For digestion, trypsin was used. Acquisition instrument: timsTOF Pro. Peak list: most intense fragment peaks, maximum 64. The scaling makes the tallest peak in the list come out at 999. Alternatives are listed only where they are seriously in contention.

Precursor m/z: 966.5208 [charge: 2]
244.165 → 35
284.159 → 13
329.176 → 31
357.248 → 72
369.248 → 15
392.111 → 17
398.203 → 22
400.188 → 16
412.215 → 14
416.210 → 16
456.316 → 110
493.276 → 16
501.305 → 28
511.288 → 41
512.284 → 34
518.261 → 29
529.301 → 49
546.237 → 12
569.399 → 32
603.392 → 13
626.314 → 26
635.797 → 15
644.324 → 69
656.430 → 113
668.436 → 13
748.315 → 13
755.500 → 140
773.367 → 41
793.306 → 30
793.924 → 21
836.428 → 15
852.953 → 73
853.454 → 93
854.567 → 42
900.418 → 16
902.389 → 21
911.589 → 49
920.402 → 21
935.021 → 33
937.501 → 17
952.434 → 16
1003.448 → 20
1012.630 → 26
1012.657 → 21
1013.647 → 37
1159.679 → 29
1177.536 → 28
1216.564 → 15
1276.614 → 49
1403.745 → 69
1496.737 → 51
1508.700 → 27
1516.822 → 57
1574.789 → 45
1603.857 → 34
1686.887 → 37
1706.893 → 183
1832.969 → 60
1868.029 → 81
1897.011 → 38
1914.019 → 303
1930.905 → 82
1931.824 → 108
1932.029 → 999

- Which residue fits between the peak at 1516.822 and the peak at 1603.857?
  The residue matching the gap of 87.035 is serine (S), residue mass 87.032.

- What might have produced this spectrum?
  #1 VQTSIDEM[Oxidation]TGVVSIVLPK - 99%

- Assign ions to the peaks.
  244.165 y2, 329.176 b3, 357.248 y3, 392.111 internal-DEM[Oxidation], 398.203 b4-H2O, 416.210 b4, 456.316 y4, 511.288 b5-H2O, 529.301 b5, 569.399 y5, 626.314 b6-H2O, 644.324 b6, 656.430 y6, 755.500 y7, 773.367 b7, 793.924 y15-NH3++, 852.953 y16++, 853.454 y16++ isotope, 854.567 y8, 902.389 b8-H2O, 911.589 y9, 920.402 b8, 1003.448 b9-H2O, 1012.630 y10, 1159.679 y11, 1177.536 b11, 1276.614 b12, 1403.745 y13, 1516.822 y14, 1603.857 y15, 1686.887 y16-H2O, 1832.969 y17, 1932.029 precursor